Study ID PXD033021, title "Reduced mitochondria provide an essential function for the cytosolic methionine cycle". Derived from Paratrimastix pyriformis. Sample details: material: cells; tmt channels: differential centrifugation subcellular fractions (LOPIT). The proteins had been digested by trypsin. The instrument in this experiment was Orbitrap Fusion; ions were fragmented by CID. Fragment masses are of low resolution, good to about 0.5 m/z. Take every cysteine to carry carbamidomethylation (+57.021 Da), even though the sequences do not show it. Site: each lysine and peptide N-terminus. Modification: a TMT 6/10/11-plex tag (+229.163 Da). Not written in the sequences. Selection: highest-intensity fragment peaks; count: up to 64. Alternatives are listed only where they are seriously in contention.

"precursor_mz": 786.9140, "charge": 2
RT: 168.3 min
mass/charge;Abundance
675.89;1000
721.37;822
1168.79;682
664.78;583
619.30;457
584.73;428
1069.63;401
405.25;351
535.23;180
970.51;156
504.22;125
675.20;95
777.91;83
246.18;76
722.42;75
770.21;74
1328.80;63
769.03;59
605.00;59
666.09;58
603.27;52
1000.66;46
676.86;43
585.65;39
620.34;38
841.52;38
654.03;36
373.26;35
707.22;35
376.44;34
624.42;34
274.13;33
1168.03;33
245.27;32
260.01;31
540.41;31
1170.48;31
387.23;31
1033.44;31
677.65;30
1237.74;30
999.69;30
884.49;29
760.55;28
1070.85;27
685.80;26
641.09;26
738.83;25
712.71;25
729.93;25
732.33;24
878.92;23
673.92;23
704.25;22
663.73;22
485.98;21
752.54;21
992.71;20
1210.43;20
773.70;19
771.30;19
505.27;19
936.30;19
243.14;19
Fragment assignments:
y2: 245.27
y3: 405.25
y4: 504.22
y5: 603.27
y6: 732.33
y9: 1033.44
b2: 540.41
b5: 841.52
b6: 970.51
b7: 1069.63
b8: 1168.79
b9: 1328.80
y3-H2O: 387.23
b4-H2O: 752.54
precursor-H2O²⁺: 777.91
y4+i: 505.27
Peptide call: YFTEAEVVCLL
Chance of being right: 99%
Formula: C70[13C]4H114N13[15N]O21S | Intensity explained: 30% | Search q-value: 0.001 | Organism: Paratrimastix pyriformis | Precursor neutral mass: 1571.813 Da | Specificity: one end was not made by the enzyme | Order not shown by the fragments: Y1-F2, T3-A5